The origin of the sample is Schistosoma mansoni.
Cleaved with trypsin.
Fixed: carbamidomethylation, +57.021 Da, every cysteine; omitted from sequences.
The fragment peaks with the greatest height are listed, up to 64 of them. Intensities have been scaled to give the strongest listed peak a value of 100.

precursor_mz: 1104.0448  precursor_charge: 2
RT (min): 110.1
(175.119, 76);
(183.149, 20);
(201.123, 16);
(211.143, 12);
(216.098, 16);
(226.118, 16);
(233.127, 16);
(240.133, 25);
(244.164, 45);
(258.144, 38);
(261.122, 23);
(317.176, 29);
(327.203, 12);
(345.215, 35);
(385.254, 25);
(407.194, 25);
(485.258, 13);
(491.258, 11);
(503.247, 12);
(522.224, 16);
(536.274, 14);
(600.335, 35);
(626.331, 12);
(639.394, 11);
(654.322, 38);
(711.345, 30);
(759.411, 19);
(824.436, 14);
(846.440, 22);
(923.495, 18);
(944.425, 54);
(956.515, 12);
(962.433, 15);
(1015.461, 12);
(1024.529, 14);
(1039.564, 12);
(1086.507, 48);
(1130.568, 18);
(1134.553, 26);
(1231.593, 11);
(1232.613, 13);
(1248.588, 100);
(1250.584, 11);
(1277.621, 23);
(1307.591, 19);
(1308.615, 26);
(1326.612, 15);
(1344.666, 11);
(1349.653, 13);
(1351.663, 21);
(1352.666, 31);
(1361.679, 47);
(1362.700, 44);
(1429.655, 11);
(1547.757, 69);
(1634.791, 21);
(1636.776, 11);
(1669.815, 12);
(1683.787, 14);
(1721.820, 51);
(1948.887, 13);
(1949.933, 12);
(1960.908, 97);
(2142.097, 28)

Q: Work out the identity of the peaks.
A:
175.119 → y1
240.133 → b2-H2O
258.144 → b2
385.254 → y3
759.411 → y6
846.440 → y7
1134.553 → y10
1248.588 → y11
1361.679 → y12
1547.757 → y13
1634.791 → y14
1721.820 → y15
1949.933 → y17

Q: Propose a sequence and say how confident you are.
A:
- KEEVSSWLNSSNSPYNPIR - 99%

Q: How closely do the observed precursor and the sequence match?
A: Computed m/z 1104.0400, giving +4.3 ppm error.

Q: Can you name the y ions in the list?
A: y1, y3, y6, y7, y10, y11, y12, y13, y14, y15 and y17.

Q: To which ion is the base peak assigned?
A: Ion y11 is the peak at m/z 1248.588: the last 11 residues (NSSNSPYNPIR), charge 1+.